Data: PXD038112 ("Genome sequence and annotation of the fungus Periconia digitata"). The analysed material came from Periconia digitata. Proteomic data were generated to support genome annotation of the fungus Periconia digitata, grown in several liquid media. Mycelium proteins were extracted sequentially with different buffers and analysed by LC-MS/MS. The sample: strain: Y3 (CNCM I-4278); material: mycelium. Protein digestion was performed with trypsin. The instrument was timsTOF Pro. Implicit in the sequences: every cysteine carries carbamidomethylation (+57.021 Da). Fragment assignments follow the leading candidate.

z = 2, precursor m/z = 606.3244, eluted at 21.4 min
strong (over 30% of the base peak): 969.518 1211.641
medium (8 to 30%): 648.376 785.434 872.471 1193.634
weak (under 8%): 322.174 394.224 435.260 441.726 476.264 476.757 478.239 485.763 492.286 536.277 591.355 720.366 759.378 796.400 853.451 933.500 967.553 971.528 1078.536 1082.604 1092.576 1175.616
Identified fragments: 435.26 [y(3)+ +IFR]; 492.29 [y(4)+ +G]; 591.36 [y(5)+ +V]; 648.38 [y(6)+ +G]; 785.43 [y(7)+ +H]; 872.47 [y(8)+ +S]; 969.52 [y(9)+ +P]; 1082.60 [y(10)+ +I]; 720.37 [b(7)+]; 476.26 [y(9)-H2O++]; 476.76 [y(9)-NH3++]; 322.17 [b(3)-H2O+]; 759.38 [b(8)-H2O+]; 1211.64 [p+]; 478.24 [PSHGV internal]
Putative IDs:
1. EIPSHGVGIFR (confidence 99%)
Modified residues: none; Elemental formula: C55H86N16O15; Monoisotopic mass: 1210.6459 Da; Share of listed intensity explained: 83%; From protein: Alpha-galactosidase (PDIGIT_LOCUS11921, A0A9W4UPK4); Protein's organism: Periconia digitata; Order not fixed by the main ion series: I9-R11